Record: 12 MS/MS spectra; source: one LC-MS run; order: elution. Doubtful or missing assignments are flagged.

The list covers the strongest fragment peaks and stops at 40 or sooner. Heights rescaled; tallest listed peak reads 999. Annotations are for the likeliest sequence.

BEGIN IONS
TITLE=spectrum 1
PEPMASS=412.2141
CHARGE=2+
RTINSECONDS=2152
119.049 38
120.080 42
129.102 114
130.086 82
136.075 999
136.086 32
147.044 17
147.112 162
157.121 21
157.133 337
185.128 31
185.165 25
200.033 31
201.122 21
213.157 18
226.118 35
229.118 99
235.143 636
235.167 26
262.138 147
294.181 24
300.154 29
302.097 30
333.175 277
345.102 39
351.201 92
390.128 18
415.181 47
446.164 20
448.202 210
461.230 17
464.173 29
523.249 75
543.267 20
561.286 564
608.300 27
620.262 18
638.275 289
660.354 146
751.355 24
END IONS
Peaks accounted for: {"immonium Y": 136.08, "a2": 235.14, "y5": 561.29, "y3": 333.18, "y4": 448.20, "y1": 147.11, "y2": 262.14, "y6": 660.35, "y1-H2O": 129.10, "internal-ID": 229.12, "y1-NH3": 130.09, "internal-IDAD": 415.18, "internal-DAD": 302.10, "internal-IDA": 300.15, "internal-VI-CO": 185.17, "internal-ID-CO": 201.12, "internal-VI": 213.16}
ID: YVIDADK
Reliability: 98%
Protein match: Ferredoxin (GXM18_22610, A0ABX6JHA4)
Location: 31-37
Neutral mass: 822.414 Da

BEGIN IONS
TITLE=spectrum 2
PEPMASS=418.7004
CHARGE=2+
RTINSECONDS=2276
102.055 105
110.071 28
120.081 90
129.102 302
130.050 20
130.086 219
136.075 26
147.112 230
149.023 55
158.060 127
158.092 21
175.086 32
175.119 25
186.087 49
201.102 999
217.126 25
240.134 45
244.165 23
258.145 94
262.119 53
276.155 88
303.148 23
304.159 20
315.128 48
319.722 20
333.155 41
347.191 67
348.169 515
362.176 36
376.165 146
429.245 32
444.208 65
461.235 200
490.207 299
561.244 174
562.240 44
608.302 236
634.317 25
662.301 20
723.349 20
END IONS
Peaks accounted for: {"y1-H2O": 129.10, "y1": 147.11, "y1-NH3": 130.09, "b5": 561.24, "immonium E": 102.06, "b2": 258.15, "y2": 276.16, "b2-H2O": 240.13, "y5-NH3": 562.24}
ID: KEDTSEK
Reliability: 25%
Next best: MPQGFEK (prob. 5%)
Neutral mass: 835.386 Da

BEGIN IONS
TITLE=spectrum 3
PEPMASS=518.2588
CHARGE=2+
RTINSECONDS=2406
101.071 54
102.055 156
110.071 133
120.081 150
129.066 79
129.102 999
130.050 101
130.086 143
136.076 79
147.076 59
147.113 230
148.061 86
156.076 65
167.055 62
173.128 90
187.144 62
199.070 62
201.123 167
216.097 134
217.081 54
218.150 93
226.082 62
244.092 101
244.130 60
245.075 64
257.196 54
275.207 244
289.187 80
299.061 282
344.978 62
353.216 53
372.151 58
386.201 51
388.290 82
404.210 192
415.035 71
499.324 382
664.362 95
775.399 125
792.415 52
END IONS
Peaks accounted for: {"y1-H2O": 129.10, "y1": 147.11, "a1": 102.06, "immonium F": 120.08, "y1-NH3": 130.09, "a2": 216.10, "y6-NH3": 775.40, "b2": 244.09, "y5": 664.36, "b2-H2O": 226.08, "b3": 372.15, "immonium Q": 101.07, "y6": 792.42}
ID: ENQQEFIK
Reliability: 45%
Neutral mass: 1034.503 Da

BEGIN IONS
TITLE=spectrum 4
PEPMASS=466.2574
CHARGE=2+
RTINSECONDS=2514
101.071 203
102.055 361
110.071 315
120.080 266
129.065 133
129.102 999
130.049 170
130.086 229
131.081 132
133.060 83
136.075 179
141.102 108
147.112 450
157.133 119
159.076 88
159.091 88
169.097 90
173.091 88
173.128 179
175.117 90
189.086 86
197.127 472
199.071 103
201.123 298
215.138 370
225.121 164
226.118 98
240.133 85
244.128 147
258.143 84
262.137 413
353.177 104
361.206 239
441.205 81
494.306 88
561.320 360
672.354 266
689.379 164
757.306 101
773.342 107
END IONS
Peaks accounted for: {"y1-H2O": 129.10, "y1": 147.11, "y2": 262.14, "a2": 215.14, "a1": 102.06, "y5": 561.32, "internal-SI": 201.12, "y6-NH3": 672.35, "y3": 361.21, "y1-NH3": 130.09, "immonium Q": 101.07, "internal-SI-CO": 173.13, "b2-H2O": 225.12, "y6": 689.38, "y2-H2O": 244.13, "b3-H2O": 353.18}
ID: EIQSIVDK
Reliability: 95%
Protein match: Adenylosuccinate synthetase (purA, A0ABX6JC73)
Location: 81-88
Neutral mass: 930.500 Da

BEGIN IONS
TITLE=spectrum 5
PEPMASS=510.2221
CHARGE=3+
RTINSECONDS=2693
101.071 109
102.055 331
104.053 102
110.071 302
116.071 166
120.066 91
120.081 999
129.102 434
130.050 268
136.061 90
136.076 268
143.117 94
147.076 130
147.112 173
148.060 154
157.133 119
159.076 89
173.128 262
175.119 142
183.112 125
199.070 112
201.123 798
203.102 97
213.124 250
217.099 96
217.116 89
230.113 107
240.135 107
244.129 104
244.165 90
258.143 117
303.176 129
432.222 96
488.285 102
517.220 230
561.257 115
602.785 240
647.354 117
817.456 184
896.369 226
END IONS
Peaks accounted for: {"immonium F": 120.08, "immonium E": 102.06, "immonium H": 110.07, "immonium Y": 136.08, "y8^2+": 517.22, "y7": 896.37, "y1": 175.12, "y2": 303.18, "y4": 561.26, "immonium Q": 101.07, "y3": 432.22}
ID: FNFSHGDYEEQR
Reliability: 85%
Protein match: Pyruvate kinase (pyk, A0ABX6JDJ6)
Location: 33-44
Neutral mass: 1527.644 Da

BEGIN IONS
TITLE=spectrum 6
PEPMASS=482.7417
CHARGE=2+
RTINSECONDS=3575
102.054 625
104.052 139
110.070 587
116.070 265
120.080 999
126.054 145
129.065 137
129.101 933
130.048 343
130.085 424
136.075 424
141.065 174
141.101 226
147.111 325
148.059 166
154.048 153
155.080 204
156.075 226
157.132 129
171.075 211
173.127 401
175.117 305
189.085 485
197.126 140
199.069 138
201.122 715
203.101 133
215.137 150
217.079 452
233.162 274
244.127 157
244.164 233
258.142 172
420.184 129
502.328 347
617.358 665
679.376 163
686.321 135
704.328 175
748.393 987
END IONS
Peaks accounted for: {"y6": 748.39, "y5": 617.36, "immonium E": 102.05, "a2": 189.09, "b2": 217.08, "y4": 502.33, "y1": 175.12, "immonium M": 104.05, "b2-H2O": 199.07}
ID: SEMDLITR
Reliability: 80%
Neutral mass: 963.469 Da

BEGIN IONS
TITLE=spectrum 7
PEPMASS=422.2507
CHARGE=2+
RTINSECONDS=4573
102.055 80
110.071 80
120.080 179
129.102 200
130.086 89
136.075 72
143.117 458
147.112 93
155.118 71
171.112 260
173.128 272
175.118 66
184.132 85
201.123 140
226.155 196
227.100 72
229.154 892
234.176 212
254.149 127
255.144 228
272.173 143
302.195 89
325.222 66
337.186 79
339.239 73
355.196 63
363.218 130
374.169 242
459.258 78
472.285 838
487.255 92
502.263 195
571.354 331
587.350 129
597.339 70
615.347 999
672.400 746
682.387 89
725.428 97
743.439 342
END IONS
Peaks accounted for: {"b5": 615.35, "y2": 229.15, "internal-PEF": 374.17, "b2": 226.16, "b4": 502.26, "immonium F": 120.08, "a5": 587.35, "internal-PEFL": 487.26, "immonium E": 102.06, "b3-H2O": 337.19, "b5-H2O": 597.34, "b3": 355.20}
ID: KPEFLPL
Reliability: 70%
Neutral mass: 842.487 Da
Further peaks fit a co-eluting peptide: VATVSLPR (2+, m/z 421.76): b2 171.11, y1 175.12, y2 272.17, y4 472.29, y5 571.35, y6 672.40, y7 743.44

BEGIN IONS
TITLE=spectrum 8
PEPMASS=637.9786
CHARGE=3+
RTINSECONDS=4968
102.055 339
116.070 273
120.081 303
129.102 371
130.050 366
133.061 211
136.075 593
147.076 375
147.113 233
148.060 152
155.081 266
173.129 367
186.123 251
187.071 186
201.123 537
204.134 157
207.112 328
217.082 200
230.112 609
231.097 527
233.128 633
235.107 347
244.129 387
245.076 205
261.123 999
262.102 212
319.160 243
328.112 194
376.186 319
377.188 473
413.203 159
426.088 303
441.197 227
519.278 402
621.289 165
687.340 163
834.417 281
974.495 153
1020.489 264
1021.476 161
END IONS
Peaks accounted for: {"internal-TAG": 230.11, "immonium Y": 136.08, "y5": 519.28, "y1-H2O": 129.10, "b2": 235.11, "immonium E": 102.06, "a2": 207.11, "y8": 834.42, "y10": 1020.49, "y2-H2O": 186.12, "y3": 319.16, "y1": 147.11, "b6": 621.29, "y2": 204.13}
ID: YALGDTVTAGEDSITVDGK
Reliability: 90%
Protein match: Glyceraldehyde-3-phosphate dehydrogenase (gap, A0ABX6JJX8)
Location: 54-72
Neutral mass: 1910.914 Da

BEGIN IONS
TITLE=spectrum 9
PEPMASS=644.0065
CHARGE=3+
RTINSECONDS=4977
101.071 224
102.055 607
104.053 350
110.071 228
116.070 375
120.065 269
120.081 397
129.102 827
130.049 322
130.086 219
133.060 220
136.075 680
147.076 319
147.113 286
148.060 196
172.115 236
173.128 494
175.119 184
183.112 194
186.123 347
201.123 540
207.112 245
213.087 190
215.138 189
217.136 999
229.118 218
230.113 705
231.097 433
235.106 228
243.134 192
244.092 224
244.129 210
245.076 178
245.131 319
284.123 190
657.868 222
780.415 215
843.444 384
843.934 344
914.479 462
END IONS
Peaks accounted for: {"a2": 217.14, "y1-H2O": 129.10, "immonium E": 102.06, "y15^2+": 843.44, "immonium M": 104.05, "b2": 245.13, "y1": 147.11, "immonium Q": 101.07, "y12^2+": 657.87, "y1-NH3": 130.09}
ID: MLNEQGLAEVIKEEAQK
Reliability: 60%
Neutral mass: 1928.998 Da

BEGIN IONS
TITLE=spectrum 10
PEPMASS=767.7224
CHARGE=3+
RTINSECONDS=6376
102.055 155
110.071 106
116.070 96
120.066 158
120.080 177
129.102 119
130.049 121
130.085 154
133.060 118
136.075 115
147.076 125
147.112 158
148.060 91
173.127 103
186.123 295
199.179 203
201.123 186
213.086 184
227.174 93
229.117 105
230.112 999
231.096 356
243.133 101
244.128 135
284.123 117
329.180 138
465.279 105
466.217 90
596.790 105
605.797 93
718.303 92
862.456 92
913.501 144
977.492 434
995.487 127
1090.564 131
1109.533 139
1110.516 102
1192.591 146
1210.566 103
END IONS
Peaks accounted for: no ion series assigned
ID: unidentified
Neutral mass: 2300.145 Da

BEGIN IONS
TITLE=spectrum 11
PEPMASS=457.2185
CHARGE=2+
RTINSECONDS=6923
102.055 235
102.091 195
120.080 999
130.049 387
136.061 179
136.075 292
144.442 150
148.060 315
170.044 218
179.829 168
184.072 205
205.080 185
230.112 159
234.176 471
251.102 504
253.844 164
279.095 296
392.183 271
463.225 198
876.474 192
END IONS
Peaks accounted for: {"immonium F": 120.08, "a2": 251.10, "y1-H2O": 130.05, "y1": 148.06, "b2": 279.10, "immonium Y": 136.08, "b3": 392.18, "immonium E": 102.06, "b4": 463.23, "y2": 205.08}
ID: DYIAVFGE
Reliability: 85%
Protein match: Probable transaldolase (fsa, A0ABX6JAT6)
Location: 210-217
Neutral mass: 912.422 Da

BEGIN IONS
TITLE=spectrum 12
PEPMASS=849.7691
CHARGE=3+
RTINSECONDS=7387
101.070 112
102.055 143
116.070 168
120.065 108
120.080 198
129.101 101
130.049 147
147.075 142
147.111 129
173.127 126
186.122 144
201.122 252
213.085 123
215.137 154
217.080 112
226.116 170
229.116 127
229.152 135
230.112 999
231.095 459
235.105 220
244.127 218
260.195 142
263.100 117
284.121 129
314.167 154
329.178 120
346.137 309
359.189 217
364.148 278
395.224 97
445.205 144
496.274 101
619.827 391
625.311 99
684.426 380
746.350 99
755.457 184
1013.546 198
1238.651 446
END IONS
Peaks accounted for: {"y11": 1238.65, "y11^2+": 619.83, "y6": 684.43, "b3-H2O": 346.14, "b3": 364.15, "a2": 235.11, "y9": 1013.55, "immonium F": 120.08, "y7": 755.46, "b4-H2O": 445.21, "immonium E": 102.06, "y2": 260.20, "internal-DAP": 284.12, "y1": 147.11, "b2": 263.10, "immonium Q": 101.07, "y1-H2O": 129.10}
ID: DFTVTPTLTFDAPQEEAPVVEIK
Reliability: 90%
Protein match: Toxic anion resistance protein (GXM18_20860, A0ABX6JC48)
Location: 7-29
Neutral mass: 2546.285 Da

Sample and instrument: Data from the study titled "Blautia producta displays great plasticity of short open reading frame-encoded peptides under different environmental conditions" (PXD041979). The sample is from Blautia producta ATCC 27340 = DSM 2950. Conditions of this sample: strain: DSM 2950; genome: CP039126; material: cells; time: exponential phase; medium: YCFA; extract: low-molecular-weight fraction, basic depletion (ACN/TEAB). Digest: trypsin. Frag. method: HCD.